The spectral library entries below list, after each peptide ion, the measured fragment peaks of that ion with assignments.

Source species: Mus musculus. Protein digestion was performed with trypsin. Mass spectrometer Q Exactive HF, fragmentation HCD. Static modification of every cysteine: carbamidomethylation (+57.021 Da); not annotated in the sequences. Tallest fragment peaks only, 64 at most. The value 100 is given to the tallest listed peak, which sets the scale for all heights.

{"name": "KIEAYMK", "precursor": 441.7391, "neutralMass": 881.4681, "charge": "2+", "mz": [120.081, 129.102, 130.086, 136.075, 141.102, 147.112, 157.096, 158.092, 159.112, 175.118, 187.107, 197.164, 201.087, 214.190, 219.112, 223.531, 224.176, 225.159, 237.122, 243.133, 244.164, 247.144, 251.149, 252.144, 255.145, 260.143, 267.115, 271.138, 272.172, 278.123, 278.152, 294.167, 295.151, 298.666, 312.177, 314.170, 318.142, 343.208, 346.140, 348.201, 354.201, 364.148, 422.215, 425.252, 449.240, 493.288, 512.251, 521.285, 522.277, 539.305, 565.280, 577.323, 579.302, 586.294, 596.324, 596.432, 605.326, 605.819, 617.330, 641.293, 678.368, 695.393, 754.381, 898.440], "rel_int": [2, 50, 18, 19, 1, 19, 2, 4, 100, 28, 27, 10, 5, 2, 2, 3, 2, 2, 1, 8, 2, 2, 2, 4, 5, 1, 3, 4, 2, 2, 17, 2, 6, 2, 8, 10, 1, 3, 1, 7, 2, 8, 2, 6, 2, 2, 6, 1, 4, 6, 2, 2, 5, 4, 46, 2, 3, 8, 2, 10, 4, 51, 10, 4], "ann": ["", "y1-H2O", "y1-NH3", "immonium Y", "", "y1", "", "", "", "", "", "", "", "a2", "", "", "b2-H2O", "b2-NH3", "", "", "", "", "", "", "", "y2-H2O", "", "", "", "", "y2", "", "", "", "", "", "", "", "", "", "b3-NH3", "", "", "", "", "", "y4", "", "", "", "", "", "", "", "", "", "b5", "", "", "y5", "", "", "y6", ""]}
Assignment confidence: very high

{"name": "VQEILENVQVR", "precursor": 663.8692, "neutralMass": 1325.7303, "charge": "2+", "mz": [120.080, 129.102, 130.086, 136.075, 147.112, 152.071, 153.102, 158.096, 175.119, 183.112, 194.081, 199.180, 200.139, 201.105, 201.123, 203.117, 203.139, 211.107, 215.138, 222.262, 228.134, 229.100, 230.077, 230.113, 240.097, 243.133, 251.121, 258.107, 258.141, 274.185, 276.155, 279.116, 304.986, 333.174, 340.151, 343.161, 344.125, 354.166, 357.176, 371.193, 390.196, 402.245, 458.170, 470.258, 477.229, 501.313, 524.239, 543.258, 571.257, 590.311, 615.353, 685.409, 704.355, 744.397, 802.360, 819.382, 855.513, 857.481, 950.423, 970.567, 1047.475, 1081.589, 1099.608, 1210.633], "rel_int": [35, 19, 10, 10, 13, 3, 30, 18, 26, 3, 10, 4, 9, 34, 4, 100, 3, 31, 9, 9, 73, 9, 13, 4, 4, 7, 51, 15, 4, 4, 3, 3, 3, 3, 4, 3, 9, 4, 45, 9, 14, 11, 9, 4, 25, 6, 19, 4, 3, 9, 26, 3, 13, 42, 3, 40, 4, 71, 34, 37, 35, 4, 68, 9], "ann": ["", "", "", "", "", "", "", "", "y1", "", "", "", "a2", "", "", "", "", "b2-NH3", "int. EI-CO", "", "b2", "", "", "int. QE-CO", "int. QE-H2O", "int. EI", "", "int. QE", "", "y2", "", "", "", "", "b3-NH3", "int. ENV", "", "", "b3", "int. QEI", "", "y3", "", "b4", "", "y4", "", "", "", "", "y5", "", "", "y6", "", "", "", "y7", "", "y8", "", "y9-H2O", "y9", "y10-NH3"]}
Assignment confidence: very high

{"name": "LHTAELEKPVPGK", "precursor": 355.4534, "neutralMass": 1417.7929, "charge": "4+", "mz": [120.081, 129.102, 130.050, 130.086, 136.075, 141.102, 147.112, 151.096, 155.081, 156.101, 158.092, 166.061, 169.133, 173.092, 175.118, 183.112, 186.123, 187.107, 197.128, 198.124, 199.179, 201.123, 204.133, 215.138, 222.790, 223.154, 229.117, 233.164, 234.121, 239.113, 240.133, 251.149, 258.143, 267.108, 268.978, 283.173, 284.173, 285.008, 286.008, 301.186, 303.019, 320.133, 321.151, 325.661, 326.156, 333.186, 338.142, 338.184, 346.673, 352.197, 367.195, 373.080, 405.223, 409.217, 423.232, 448.212, 480.255, 482.216, 497.307, 500.279, 552.274, 561.299, 564.280, 595.309], "rel_int": [76, 81, 7, 23, 18, 7, 30, 11, 5, 8, 7, 7, 28, 7, 29, 5, 11, 4, 11, 6, 15, 64, 50, 7, 5, 5, 5, 18, 8, 9, 13, 39, 4, 5, 12, 4, 3, 100, 14, 56, 14, 6, 6, 12, 6, 24, 4, 4, 4, 13, 12, 11, 5, 7, 7, 28, 40, 9, 7, 5, 10, 10, 4, 6], "ann": ["", "y1-H2O", "", "y1-NH3", "", "", "y1", "y3^2", "", "", "", "", "", "", "", "", "y2-H2O", "y2-NH3", "", "", "", "", "y2", "", "", "a2", "", "", "", "", "", "b2", "", "", "", "y3-H2O", "", "", "", "y3", "", "", "", "", "", "b6^2", "", "", "", "b3", "", "", "b4-H2O", "", "b4", "", "", "", "y5", "", "b5", "", "", ""]}
Assignment confidence: very high

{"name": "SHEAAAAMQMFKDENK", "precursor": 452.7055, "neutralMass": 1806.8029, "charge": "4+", "mz": [120.081, 127.086, 129.102, 130.086, 136.075, 143.081, 147.112, 149.074, 159.091, 167.080, 173.128, 175.090, 175.118, 177.102, 184.108, 185.165, 193.097, 197.104, 197.128, 203.084, 208.072, 225.098, 226.121, 232.111, 242.095, 243.078, 244.128, 251.120, 260.105, 261.155, 267.108, 276.170, 331.140, 336.128, 354.139, 360.199, 366.138, 372.187, 380.156, 390.196, 407.167, 425.176, 437.176, 460.268, 461.252, 468.217, 478.204, 494.234, 496.213, 505.223, 511.240, 511.735, 520.244, 522.235, 539.252, 567.249, 585.768, 616.305, 633.320, 638.289, 691.360, 780.387, 911.425, 1022.449], "rel_int": [47, 37, 100, 25, 23, 8, 29, 16, 10, 15, 8, 23, 30, 8, 9, 10, 8, 9, 7, 9, 12, 74, 12, 7, 7, 10, 10, 11, 30, 22, 12, 11, 9, 8, 69, 9, 14, 12, 6, 9, 7, 66, 9, 10, 8, 11, 11, 10, 58, 24, 13, 16, 8, 10, 8, 35, 7, 7, 15, 12, 7, 24, 23, 10], "ann": ["immonium F", "", "y1-H2O", "y1-NH3", "", "int. AA", "y1", "", "", "", "", "int. AM-CO", "", "", "", "", "", "a2", "", "int. AM", "", "b2", "", "int. MQ-CO", "", "", "y2-NH3", "", "int. MQ", "y2", "int. HE", "int. FK", "int. AMQ", "b3-H2O", "b3", "", "", "y3-H2O", "", "y3", "b4-H2O", "b4", "", "", "", "a5", "b5-H2O", "", "b5", "y4", "y8-H2O^2", "y8-NH3^2", "y8^2", "int. MFKD", "a6", "b6", "y9^2", "", "y5", "b7", "", "y6", "y7", "y8-NH3"]}
Assignment confidence: very high